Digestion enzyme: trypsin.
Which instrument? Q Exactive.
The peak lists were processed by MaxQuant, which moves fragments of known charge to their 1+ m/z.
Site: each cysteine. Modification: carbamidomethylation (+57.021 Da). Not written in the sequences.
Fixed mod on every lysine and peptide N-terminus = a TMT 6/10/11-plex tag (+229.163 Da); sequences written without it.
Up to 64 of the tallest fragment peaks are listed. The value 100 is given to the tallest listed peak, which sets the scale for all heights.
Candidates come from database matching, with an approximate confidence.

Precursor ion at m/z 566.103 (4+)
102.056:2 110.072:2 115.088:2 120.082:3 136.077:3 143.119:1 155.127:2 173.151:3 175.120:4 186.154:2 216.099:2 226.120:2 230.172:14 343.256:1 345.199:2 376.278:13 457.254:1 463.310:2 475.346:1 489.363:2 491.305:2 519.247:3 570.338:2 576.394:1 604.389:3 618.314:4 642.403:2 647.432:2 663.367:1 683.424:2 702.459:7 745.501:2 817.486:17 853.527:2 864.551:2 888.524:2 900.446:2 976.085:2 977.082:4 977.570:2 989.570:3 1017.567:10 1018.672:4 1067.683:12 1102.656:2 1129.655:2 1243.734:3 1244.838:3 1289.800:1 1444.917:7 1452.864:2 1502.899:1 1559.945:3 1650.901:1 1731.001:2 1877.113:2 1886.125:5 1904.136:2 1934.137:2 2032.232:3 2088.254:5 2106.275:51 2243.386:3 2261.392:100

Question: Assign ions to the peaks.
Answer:
y1 +K 376.278
y2 +D 491.305
y3 +L 604.389
y5 +GK 1018.672
y7 +LL 1244.838
y9 +AE 1444.917
y10 +D 1559.945
b2 +KD 702.459
b3 +D 817.486
b4 +A 888.524
b5 +E 1017.567
b7 +LL 1243.734
b11 1886.125
a5 989.570
p 2261.392
imm. E 102.056
intact tag 230.172

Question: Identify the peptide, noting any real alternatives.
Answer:
1. KDDAELLGKLDK 0.99

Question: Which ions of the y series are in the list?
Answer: y1, y2, y3, y5, y7, y9 and y10.

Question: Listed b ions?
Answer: b2, b3, b4, b5, b7 and b11.

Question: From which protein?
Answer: ABC-type transporter, periplasmic component: PAAT family (H16_A3310, Q0K6J2), residues 225 to 236.